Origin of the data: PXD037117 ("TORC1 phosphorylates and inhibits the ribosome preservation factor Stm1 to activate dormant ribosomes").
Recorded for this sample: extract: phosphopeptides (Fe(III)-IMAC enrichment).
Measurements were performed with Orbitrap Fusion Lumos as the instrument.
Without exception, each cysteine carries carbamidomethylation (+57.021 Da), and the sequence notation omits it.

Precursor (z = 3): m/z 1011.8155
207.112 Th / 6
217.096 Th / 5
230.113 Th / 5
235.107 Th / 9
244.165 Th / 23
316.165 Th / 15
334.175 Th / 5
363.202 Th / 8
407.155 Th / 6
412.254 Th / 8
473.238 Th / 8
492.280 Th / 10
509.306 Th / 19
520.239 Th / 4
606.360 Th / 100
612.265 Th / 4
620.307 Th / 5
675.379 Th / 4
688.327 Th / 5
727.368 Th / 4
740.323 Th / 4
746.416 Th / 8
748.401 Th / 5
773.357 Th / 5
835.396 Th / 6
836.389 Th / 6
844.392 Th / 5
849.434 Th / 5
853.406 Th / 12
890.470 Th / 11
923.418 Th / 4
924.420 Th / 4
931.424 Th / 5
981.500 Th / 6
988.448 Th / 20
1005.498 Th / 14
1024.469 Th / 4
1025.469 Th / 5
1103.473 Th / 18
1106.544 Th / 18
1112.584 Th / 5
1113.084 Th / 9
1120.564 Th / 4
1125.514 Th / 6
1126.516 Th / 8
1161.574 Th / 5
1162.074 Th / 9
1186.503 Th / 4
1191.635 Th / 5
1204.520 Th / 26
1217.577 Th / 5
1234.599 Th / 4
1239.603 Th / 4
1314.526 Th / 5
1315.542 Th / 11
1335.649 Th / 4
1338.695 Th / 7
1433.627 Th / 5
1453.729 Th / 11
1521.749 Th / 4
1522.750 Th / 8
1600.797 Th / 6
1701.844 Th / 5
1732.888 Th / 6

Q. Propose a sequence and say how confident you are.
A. FSVYDQLKPLFDFTQTDGSAS[+79.9663]PPPAPK (99%)

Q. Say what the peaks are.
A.
y2 244.165
y4 412.254
y5 509.306
y6 606.360
y7 773.357
y8 844.392
y9 931.424
y10 988.448
y11 1103.473
y12 1204.520
y14 1433.627
b2 235.107
b3 334.175
b5 612.265
b6 740.323
b7 853.406
b8 981.500
b10 1191.635
b11 1338.695
b12 1453.729
b12++ 727.368
b13 1600.797
b14 1701.844
y5-NH3 492.280
y7-H3PO4 675.379
y8-H3PO4 746.416
y10-H3PO4 890.470
y11-H3PO4 1005.498
y12-H3PO4 1106.544
y12-H2O 1186.503
y13-H3PO4 1234.599
y13-NH3 1315.542
y14-H3PO4 1335.649
b2-H2O 217.096
b3-H2O 316.165
b7-H2O 835.396
a2 207.112
internal-TQ 230.113
internal-PPPA 363.202
internal-YDQ 407.155
internal-PLFD 473.238
internal-YDQL 520.239
internal-PLFDF 620.307
b7-H2O 13C 836.389

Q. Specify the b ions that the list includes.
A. b2, b3, b5, b6, b7, b8, b10, b11, b12, b13 and b14.